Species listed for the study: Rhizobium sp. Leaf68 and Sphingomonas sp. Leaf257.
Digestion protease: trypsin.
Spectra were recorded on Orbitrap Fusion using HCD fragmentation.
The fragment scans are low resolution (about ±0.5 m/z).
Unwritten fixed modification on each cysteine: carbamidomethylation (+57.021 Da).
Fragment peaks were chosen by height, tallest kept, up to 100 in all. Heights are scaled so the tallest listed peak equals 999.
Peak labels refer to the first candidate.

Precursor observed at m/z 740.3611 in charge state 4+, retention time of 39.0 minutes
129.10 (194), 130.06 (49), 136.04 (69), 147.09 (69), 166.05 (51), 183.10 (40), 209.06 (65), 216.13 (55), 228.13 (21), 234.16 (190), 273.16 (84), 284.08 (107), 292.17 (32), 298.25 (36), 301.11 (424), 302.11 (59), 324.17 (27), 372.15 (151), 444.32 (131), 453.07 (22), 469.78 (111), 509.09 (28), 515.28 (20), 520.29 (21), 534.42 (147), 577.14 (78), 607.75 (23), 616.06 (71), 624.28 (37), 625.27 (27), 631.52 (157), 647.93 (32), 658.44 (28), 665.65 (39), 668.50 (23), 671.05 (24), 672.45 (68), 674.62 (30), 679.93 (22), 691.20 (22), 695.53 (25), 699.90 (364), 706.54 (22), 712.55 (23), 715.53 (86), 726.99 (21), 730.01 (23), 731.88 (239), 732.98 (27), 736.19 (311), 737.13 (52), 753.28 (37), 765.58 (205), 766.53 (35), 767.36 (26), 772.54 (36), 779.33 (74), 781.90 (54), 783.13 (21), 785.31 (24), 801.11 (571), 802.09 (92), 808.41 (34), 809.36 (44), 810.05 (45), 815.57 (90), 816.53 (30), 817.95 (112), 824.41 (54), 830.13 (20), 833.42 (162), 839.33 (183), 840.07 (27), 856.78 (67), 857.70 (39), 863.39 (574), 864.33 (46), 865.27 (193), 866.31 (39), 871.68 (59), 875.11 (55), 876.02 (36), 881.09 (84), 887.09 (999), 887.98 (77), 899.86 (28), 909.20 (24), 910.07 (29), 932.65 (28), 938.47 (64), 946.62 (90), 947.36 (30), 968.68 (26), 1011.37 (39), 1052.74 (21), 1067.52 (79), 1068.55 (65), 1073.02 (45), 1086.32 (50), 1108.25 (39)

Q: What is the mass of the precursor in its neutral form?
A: The neutral mass is 2957.415 Da, from (m/z − 1.00728) × 4.

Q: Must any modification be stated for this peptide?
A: The answer is no.

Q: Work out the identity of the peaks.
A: [(147.09, "y1"), (234.16, "y2"), (444.32, "y4"), (515.28, "y5"), (765.58, "y14^2+"), (801.11, "y15^2+"), (865.27, "y16^2+"), (946.62, "y17^2+"), (631.52, "y17^3+"), (863.39, "y23^3+"), (887.09, "y24^3+"), (301.11, "b2"), (372.15, "b3"), (509.09, "b4"), (624.28, "b5"), (753.28, "b6"), (824.41, "b7"), (938.47, "b8"), (469.78, "b8^2+"), (1067.52, "b9"), (715.53, "b12^2+"), (815.57, "b21^3+"), (839.33, "b22^3+"), (129.10, "y1-H2O"), (273.16, "a2"), (534.42, "b9^2+ or y15^3+"), (1068.55, "b9 13C")]

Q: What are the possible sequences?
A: YHAHDEANEYKAGETVRIEETAPISK (prob. 99%)

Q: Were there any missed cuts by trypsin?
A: Number missed: 2, directly after K11 and R17.

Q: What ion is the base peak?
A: Peak m/z 887.09 -> y24^3+: the last 24 residues (AHDEANEYKAGETVRIEETAPISK), charge 3+.